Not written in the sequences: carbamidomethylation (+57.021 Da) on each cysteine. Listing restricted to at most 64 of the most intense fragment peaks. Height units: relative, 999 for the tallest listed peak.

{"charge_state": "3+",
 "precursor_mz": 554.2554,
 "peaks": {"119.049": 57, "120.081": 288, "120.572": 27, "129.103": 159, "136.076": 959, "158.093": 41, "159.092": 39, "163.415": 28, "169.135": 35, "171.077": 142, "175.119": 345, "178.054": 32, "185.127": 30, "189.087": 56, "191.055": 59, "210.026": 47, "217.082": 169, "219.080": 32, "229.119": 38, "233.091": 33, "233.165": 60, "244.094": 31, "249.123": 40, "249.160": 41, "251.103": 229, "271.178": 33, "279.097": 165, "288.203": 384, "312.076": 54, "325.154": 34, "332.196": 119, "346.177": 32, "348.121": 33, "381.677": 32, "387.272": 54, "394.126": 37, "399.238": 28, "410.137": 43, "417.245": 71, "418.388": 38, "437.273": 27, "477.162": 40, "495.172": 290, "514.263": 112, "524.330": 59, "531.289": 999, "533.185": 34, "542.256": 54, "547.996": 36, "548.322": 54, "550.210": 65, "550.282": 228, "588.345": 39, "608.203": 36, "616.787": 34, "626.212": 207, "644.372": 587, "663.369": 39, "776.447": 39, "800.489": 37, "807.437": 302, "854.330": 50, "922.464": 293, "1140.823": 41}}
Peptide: TDYDMIDYLNELR
Estimated confidence: very high, 99%
Alternative assignments: n/a
PTMs: none; Elemental formula: C72H109N17O26S; Calculated mass: 1659.7450 Da; Error: -0.4 ppm; Explained intensity: 70%; Bonds covered: 10 of 12; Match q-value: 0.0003; Precursor neutral mass: 1659.744 Da; Stretches of unproven order: T1-D2, Y3-D4
Peak identities: 136.08 -> imm Y | 158.09 -> y1-NH3 | 175.12 -> y1 | 189.09 -> a2 | 217.08 -> b2 | 229.12 -> int(ID) | 244.09 -> int(NE) | 251.10 -> int(DY-CO) | 271.18 -> y2-NH3 | 279.10 -> int(DY) | 288.20 -> y2 | 394.13 -> int(DYD) | 399.24 -> y3-H2O | 410.14 -> int(YDM) | 417.25 -> y3 | 477.16 -> b4-H2O | 495.17 -> b4 | 514.26 -> y4-NH3 | 531.29 -> y4 | 608.20 -> b5-H2O | 626.21 -> b5 | 644.37 -> y5 | 807.44 -> y6 | 854.33 -> b7 | 922.46 -> y7

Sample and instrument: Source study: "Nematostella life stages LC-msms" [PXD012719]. Sample: Nematostella vectensis. The proteins were cleaved with trypsin. Analysis was carried out on Q Exactive. The software merged each recognised isotope cluster into one peak at charge 1.